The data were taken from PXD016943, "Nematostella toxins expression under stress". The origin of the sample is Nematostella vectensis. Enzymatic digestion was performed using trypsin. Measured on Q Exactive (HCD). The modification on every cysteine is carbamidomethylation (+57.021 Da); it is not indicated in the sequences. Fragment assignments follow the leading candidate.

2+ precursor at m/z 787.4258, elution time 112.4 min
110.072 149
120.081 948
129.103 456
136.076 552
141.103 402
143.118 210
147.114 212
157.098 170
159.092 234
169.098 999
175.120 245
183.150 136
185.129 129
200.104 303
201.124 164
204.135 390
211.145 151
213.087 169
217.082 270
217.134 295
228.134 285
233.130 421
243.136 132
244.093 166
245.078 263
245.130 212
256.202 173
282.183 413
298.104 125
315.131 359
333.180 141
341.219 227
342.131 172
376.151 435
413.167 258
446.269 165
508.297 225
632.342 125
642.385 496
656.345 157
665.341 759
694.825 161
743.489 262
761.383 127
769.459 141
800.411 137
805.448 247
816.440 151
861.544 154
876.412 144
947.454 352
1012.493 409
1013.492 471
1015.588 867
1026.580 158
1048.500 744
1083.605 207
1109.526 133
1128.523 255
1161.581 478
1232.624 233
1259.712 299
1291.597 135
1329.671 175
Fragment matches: 120.081 imm. F | 1015.588 y_9 | 136.076 imm. Y | 642.385 y_6 | 129.103 y_1-18 | 315.131 b_3 | 200.104 b_2 | 1259.712 y_11 | 805.448 y_7 | 508.297 y_9^2+ | 147.114 y_1 | 298.104 b_3-17
Top hit: AQDPFPLYPGEVLK
Reliability: likely
Could also be: none found
Observed mass: 1572.837 Da